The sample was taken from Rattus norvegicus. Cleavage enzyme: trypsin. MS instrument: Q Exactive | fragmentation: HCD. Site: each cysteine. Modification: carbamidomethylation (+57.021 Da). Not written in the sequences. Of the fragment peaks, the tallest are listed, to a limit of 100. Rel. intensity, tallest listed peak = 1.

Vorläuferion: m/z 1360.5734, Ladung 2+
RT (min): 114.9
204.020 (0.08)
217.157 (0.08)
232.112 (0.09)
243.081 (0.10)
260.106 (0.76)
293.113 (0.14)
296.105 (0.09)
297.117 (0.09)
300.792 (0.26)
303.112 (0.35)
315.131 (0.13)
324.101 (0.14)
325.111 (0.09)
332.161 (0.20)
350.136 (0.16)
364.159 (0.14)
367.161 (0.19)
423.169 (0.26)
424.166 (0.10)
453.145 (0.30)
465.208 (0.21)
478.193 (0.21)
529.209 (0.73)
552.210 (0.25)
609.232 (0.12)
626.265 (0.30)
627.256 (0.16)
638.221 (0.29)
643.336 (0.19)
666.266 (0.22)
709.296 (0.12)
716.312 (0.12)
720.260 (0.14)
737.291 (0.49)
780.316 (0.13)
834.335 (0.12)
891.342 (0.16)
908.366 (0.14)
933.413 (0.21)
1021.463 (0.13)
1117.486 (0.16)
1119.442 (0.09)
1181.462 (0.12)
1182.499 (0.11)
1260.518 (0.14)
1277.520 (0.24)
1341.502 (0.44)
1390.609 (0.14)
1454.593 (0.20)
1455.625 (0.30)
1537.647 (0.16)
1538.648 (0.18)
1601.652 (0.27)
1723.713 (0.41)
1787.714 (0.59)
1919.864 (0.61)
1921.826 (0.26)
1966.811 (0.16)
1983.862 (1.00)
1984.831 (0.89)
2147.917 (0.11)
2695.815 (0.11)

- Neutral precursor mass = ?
  Neutral mass = 2 × (m/z − 1.00728) = 2719.132 Da.

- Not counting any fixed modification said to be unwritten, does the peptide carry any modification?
  Yes, namely oxidation on M22.

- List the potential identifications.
  VCYEGQPVGEFICCLQNHPEHM[+15.9949] - almost certain, 99%

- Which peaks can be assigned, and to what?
  a2+	232.112
b2+	260.106
int YE	293.113
int CY-CO	296.105
int EGQ-H2O	297.117
y2+	303.112
int EGQ	315.131
int CY	324.101
int YEG	350.136
int HPE	364.159
b3+	423.169
int CYE	453.145
y4-CH4SO+	465.208
int YEGQ	478.193
y4+	529.209
b4+	552.210
b5+	609.232
y5+	666.266
a6+	709.296
y6-CH4SO+	716.312
b6-NH3+	720.260
b6+	737.291
y6+	780.316
b7+	834.335
y7-NH3+	891.342
y7+	908.366
b8+	933.413
y8+	1021.463
y9-CH4SO+	1117.486
y10-CH4SO+	1277.520
y10+	1341.502
y11+	1454.593
y12+	1601.652
y14+	1787.714
y16-NH3+	1966.811
y16+	1983.862

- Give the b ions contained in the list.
  b2, b3, b4, b5, b6, b7 and b8.

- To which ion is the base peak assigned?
  Peak at m/z 1983.862, assigned y16+: the last 16 residues (PVGEFICCLQNHPEHM), charge 1+.

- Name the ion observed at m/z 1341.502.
  Ion: y10+. m/z: 1341.502. Corresponds to the last 10 residues (CCLQNHPEHM), charge 1+.

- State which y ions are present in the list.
  y2, y4, y5, y6, y7, y8, y10, y11, y12, y14 and y16.